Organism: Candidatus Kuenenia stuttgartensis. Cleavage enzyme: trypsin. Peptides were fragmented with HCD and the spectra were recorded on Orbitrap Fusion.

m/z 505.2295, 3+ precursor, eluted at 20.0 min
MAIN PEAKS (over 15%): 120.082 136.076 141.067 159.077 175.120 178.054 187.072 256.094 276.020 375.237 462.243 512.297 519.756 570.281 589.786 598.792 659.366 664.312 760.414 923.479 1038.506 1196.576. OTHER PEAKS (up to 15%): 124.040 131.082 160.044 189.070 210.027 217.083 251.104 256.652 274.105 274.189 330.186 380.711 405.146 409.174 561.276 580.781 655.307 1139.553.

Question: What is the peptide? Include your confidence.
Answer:
1) GEMGTDYTFHTVR (0.99)

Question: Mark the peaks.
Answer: 120.082 (imm(F)); 136.076 (imm(Y)); 159.077 (a2+); 175.120 (y1+); 187.072 (b2+); 189.070 (int(MG)); 217.083 (int(TD)); 256.094 (int(GTD-H2O)); 256.652 (y4++); 274.105 (int(GTD)); 274.189 (y2+); 330.186 (y5++); 375.237 (y3+); 380.711 (y6++); 405.146 (int(MGTD)); 462.243 (y7++); 512.297 (y4+); 519.756 (y8++); 561.276 (y9-H2O++); 570.281 (y9++); 589.786 (y10-H2O++); 598.792 (y10++); 655.307 (y11-H2O++); 659.366 (y5+); 664.312 (y11++); 760.414 (y6+); 923.479 (y7+); 1038.506 (y8+); 1139.553 (y9+); 1196.576 (y10+)

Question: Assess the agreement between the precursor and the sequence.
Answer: Theory gives m/z 505.2295; the error is then 0.0 ppm.

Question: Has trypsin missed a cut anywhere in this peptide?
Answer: Count: 0.